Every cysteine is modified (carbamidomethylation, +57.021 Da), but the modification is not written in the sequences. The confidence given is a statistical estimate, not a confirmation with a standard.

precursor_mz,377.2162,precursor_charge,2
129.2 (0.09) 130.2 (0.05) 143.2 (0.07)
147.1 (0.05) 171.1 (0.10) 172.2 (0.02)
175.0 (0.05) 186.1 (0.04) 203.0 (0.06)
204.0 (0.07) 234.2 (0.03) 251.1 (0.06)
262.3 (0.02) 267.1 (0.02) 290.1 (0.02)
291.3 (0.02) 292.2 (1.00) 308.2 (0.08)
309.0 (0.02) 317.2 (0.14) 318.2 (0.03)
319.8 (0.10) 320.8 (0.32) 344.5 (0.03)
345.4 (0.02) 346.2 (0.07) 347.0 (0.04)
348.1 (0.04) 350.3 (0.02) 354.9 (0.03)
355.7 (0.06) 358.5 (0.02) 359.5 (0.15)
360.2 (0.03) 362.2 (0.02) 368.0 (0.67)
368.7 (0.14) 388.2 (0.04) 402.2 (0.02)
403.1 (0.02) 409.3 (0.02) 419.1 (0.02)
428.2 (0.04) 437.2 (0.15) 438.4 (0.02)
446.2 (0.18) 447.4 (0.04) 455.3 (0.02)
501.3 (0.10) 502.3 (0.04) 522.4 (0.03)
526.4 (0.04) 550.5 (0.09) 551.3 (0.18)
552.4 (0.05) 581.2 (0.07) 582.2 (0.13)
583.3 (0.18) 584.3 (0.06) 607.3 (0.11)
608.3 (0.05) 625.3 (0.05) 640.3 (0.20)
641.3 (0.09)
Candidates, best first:
1. LGHEIGK: confident
Mods: none | Chemical formula: C33H56N10O10 | Theoretical neutral mass: 752.4181 Da | Mass error: -0.3 ppm | Share of listed intensity explained: 62% | Cleavages seen: 6 of 6 | Precursor neutral mass: 752.418 Da | Termini: one end was not made by the enzyme | Residues whose order the peaks leave open: none
Fragment matches: 292.2 = y5++, 368.0 = precursor-H2O++, 320.8 = y6++, 640.3 = y6, 583.3 = y5, 446.2 = y4, 437.2 = b4, 317.2 = y3, 607.3 = b6, 171.1 = b2, 641.3 = y6 iso1, 308.2 = b3, 204.0 = y2, 584.3 = y5 iso1, 608.3 = b6 iso1, 147.1 = y1, 428.2 = y4-H2O, 186.1 = y2-H2O, 447.4 = y4 iso1, 290.1 = b3-H2O, 419.1 = b4-H2O

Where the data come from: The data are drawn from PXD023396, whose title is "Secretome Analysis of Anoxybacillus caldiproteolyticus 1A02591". The sample comes from Thermaerobacillus caldiproteolyticus. Conditions of this sample: strain: 1A02591; material: culture supernatant (secretome); medium: casein medium (0.3% casein, 0.2% yeast extract, artificial seawater, pH 7.5); time: 12 h growth at 55°C; extract: TCA/acetone precipitated proteins, trypsin digest; genome: JAEILW000000000. The proteins underwent trypsin digestion. Note that the data were acquired on LTQ Orbitrap Elite with CID fragmentation. Fragment masses are of low resolution, good to about 0.5 m/z.